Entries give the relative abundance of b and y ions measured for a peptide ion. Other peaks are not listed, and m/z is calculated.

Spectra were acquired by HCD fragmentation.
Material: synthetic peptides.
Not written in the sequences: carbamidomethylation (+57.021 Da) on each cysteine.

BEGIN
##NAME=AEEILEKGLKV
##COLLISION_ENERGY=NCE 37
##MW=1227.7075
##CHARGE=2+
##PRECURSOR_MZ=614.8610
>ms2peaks
118.086 (4) [y1+]
201.087 (100) [b2+]
246.181 (21) [y2+]
330.130 (54) [b3+]
359.265 (2) [y3+]
416.287 (12) [y4+]
443.214 (9) [b4+]
514.821 (2) [y9++]
544.382 (29) [y5+]
673.424 (19) [y6+]
786.508 (35) [y7+]
870.457 (7) [b8+]
899.592 (15) [y8+]
1028.635 (12) [y9+]
END

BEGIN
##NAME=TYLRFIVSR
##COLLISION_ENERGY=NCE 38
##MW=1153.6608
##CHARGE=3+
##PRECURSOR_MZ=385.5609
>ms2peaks
175.119 (64) [y1+]
262.151 (26) [y2+]
265.118 (6) [b2+]
267.655 (2) [b4++]
361.219 (45) [y3+]
389.240 (15) [y6++]
445.782 (100) [y7++]
474.303 (26) [y4+]
527.314 (49) [y8++]
534.303 (13) [b4+]
621.372 (72) [y5+]
681.372 (3) [b5+]
END

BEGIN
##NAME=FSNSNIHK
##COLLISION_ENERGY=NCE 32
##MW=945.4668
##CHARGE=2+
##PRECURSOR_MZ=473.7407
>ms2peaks
147.113 (44) [y1+]
235.108 (17) [b2+]
284.172 (49) [y2+]
400.206 (18) [y7++]
598.331 (17) [y5+]
712.374 (81) [y6+]
799.406 (100) [y7+]
END

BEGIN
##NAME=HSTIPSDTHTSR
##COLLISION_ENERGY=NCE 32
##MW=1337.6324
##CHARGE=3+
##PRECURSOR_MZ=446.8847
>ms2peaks
175.119 (12) [y1+]
225.098 (46) [b2+]
250.632 (44) [y4++]
262.151 (13) [y2+]
268.645 (2) [b5++]
301.156 (54) [y5++]
326.146 (14) [b3+]
358.670 (4) [y6++]
363.199 (80) [y3+]
402.186 (9) [y7++]
420.198 (1) [b8++]
439.230 (51) [b4+]
450.712 (100) [y8++]
488.728 (1) [b9++]
500.258 (41) [y4+]
507.254 (5) [y9++]
539.252 (2) [b10++]
601.294 (40) [y11++]
601.305 (40) [y5+]
623.315 (2) [b6+]
716.332 (21) [y6+]
738.342 (15) [b7+]
803.364 (39) [y7+]
839.389 (4) [b8+]
900.417 (88) [y8+]
1013.501 (2) [y9+]
END

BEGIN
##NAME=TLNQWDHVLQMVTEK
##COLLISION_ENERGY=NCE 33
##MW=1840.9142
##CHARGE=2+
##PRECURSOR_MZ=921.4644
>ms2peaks
147.113 (51) [y1+]
215.139 (42) [b2+]
276.155 (29) [y2+]
329.182 (20) [b3+]
377.203 (100) [y3+]
457.241 (29) [b4+]
476.271 (25) [y4+]
497.741 (5) [b8++]
554.283 (5) [b9++]
607.312 (27) [y5+]
618.312 (32) [b10++]
643.320 (13) [b5+]
683.832 (6) [b11++]
693.348 (10) [y11++]
735.371 (21) [y6+]
757.377 (5) [y12++]
758.347 (15) [b6+]
783.890 (6) [b13++]
814.398 (45) [y13++]
848.455 (40) [y7+]
870.941 (7) [y14++]
895.406 (31) [b7+]
947.523 (23) [y8+]
994.474 (40) [b8+]
1084.582 (38) [y9+]
1107.558 (32) [b9+]
1199.609 (28) [y10+]
1235.617 (39) [b10+]
1366.657 (30) [b11+]
1385.688 (31) [y11+]
1465.726 (21) [b12+]
1627.790 (5) [y13+]
END

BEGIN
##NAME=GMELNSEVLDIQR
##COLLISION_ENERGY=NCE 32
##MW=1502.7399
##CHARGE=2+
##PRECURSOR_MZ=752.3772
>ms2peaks
175.119 (31) [y1+]
189.069 (58) [b2+]
303.178 (17) [y2+]
318.112 (67) [b3+]
416.262 (47) [y3+]
431.196 (7) [b4+]
531.289 (39) [y4+]
545.239 (3) [b5+]
632.271 (2) [b6+]
644.373 (71) [y5+]
743.441 (88) [y6+]
872.484 (45) [y7+]
959.516 (83) [y8+]
1073.559 (100) [y9+]
1186.643 (34) [y10+]
1315.685 (10) [y11+]
END

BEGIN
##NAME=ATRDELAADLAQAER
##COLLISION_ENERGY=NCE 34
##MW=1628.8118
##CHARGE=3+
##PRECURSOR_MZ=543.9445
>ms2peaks
173.092 (2) [b2+]
175.119 (21) [y1+]
252.132 (3) [y4++]
287.135 (5) [b5++]
287.651 (2) [y5++]
304.162 (9) [y2+]
329.193 (2) [b3+]
343.677 (4) [b6++]
344.193 (3) [y6++]
375.199 (32) [y3+]
379.196 (8) [b7++]
401.706 (1) [y7++]
414.714 (4) [b8++]
444.220 (4) [b4+]
472.228 (11) [b9++]
503.257 (61) [y4+]
528.770 (1) [b10++]
573.263 (24) [b5+]
574.294 (100) [y5+]
686.347 (37) [b6+]
687.378 (32) [y6+]
757.384 (37) [b7+]
802.405 (28) [y7+]
828.421 (10) [b8+]
873.442 (14) [y8+]
943.448 (68) [b9+]
1056.532 (4) [b10+]
1127.569 (2) [b11+]
END

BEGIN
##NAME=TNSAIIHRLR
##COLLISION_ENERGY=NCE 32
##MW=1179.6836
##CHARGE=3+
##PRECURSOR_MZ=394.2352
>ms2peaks
175.119 (25) [y1+]
216.098 (11) [b2+]
222.656 (2) [y3++]
288.203 (9) [y2+]
291.185 (8) [y4++]
347.727 (22) [y5++]
404.269 (36) [y6++]
439.788 (27) [y7++]
483.304 (100) [y8++]
540.325 (48) [y9++]
581.363 (6) [y4+]
694.447 (3) [y5+]
END

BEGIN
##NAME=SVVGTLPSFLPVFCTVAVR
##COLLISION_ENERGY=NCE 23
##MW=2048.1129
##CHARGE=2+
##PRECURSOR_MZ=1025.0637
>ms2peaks
175.119 (9) [y1+]
345.224 (3) [y3+]
444.245 (16) [b5+]
557.329 (52) [b6+]
705.371 (3) [y6+]
741.414 (4) [b8+]
746.903 (63) [y13++]
803.445 (20) [y14++]
852.440 (4) [y7+]
882.479 (9) [y16++]
888.483 (14) [b9+]
932.013 (26) [y17++]
1001.567 (20) [b10+]
1048.561 (50) [y9+]
1161.645 (15) [y10+]
1308.713 (5) [y11+]
1492.798 (100) [y13+]
1605.882 (4) [y14+]
END

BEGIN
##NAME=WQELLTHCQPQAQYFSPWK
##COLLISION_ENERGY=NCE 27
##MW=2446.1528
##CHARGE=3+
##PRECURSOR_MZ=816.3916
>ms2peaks
147.113 (7) [y1+]
315.145 (33) [b2+]
430.245 (33) [y3+]
444.188 (7) [b3+]
517.277 (18) [y4+]
598.779 (4) [b9++]
626.311 (35) [y10++]
664.345 (20) [y5+]
711.335 (4) [b11++]
827.409 (22) [y6+]
838.886 (30) [y13++]
889.409 (30) [y14++]
945.951 (21) [y15++]
955.467 (13) [y7+]
1002.493 (27) [y16++]
1026.504 (32) [y8+]
1057.991 (24) [b17++]
1067.015 (100) [y17++]
1131.044 (26) [y18++]
1196.552 (20) [b9+]
1251.616 (46) [y10+]
END